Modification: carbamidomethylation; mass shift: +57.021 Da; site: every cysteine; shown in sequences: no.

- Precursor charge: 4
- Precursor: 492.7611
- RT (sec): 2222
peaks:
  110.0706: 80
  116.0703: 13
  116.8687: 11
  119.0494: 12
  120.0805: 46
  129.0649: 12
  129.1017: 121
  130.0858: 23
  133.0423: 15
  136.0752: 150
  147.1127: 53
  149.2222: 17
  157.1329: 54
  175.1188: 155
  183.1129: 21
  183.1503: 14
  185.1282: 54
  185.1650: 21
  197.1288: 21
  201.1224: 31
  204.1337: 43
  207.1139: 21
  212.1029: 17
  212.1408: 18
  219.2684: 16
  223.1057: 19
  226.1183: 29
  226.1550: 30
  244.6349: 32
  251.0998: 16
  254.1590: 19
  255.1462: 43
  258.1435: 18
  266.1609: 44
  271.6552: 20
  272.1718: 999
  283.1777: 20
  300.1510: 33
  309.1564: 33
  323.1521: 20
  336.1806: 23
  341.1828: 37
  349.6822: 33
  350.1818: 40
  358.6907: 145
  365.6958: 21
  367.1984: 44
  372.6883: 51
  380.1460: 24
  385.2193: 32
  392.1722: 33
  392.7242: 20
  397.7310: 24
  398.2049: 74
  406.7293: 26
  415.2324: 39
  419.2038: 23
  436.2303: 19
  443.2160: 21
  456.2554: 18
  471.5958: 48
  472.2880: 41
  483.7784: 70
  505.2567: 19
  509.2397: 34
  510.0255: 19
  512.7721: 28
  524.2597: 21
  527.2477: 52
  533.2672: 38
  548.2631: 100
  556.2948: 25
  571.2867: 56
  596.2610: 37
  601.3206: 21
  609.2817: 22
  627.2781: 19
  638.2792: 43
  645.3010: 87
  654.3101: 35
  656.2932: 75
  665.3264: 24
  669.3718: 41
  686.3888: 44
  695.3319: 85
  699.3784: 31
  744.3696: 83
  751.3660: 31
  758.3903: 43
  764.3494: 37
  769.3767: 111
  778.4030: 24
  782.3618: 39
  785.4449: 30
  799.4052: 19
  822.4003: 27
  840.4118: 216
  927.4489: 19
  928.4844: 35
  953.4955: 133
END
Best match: HKSYEVLAIEEGPKDPR
Posterior probability: 99%
Other contenders: nothing close
Mods: none
Share of listed intensity explained: 48%
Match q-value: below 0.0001
Species: Toxoplasma gondii
Measured neutral mass: 1967.015 Da
Order taken from the database: H1-K2, S3-E5, G12-D15
Explained peaks:
y2+ 272.1718
b7-NH3+ 840.4118
y1+ 175.1188
imm Y 136.0752
b5+ 645.3010
b6+ 744.3696
imm H 110.0706
internal GPKD 398.2049
internal LA-CO 157.1329
internal LA 185.1282
b6++ 372.6883
b2+ 266.1609
y2-NH3+ 255.1462
y6+ 669.3718
internal PKD 341.1828
b8+ 928.4844
internal PK 226.1550
b9-NH3++ 512.7721
y10++ 556.2948
internal SYE 380.1460
internal AIEE 443.2160
internal GPK 283.1777
b5++ 323.1521
y8+ 927.4489
b5-H2O+ 627.2781
y2-H2O+ 254.1590
y14-H2O++ 799.4052

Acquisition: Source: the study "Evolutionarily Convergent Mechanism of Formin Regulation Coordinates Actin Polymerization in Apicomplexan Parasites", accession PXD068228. The sample was obtained from Toxoplasma gondii ME49. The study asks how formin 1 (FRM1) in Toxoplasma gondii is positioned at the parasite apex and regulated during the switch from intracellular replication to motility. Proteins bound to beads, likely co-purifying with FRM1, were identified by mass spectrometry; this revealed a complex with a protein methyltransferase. Enzymatic digestion was performed using trypsin. Spectra were acquired on Orbitrap Eclipse.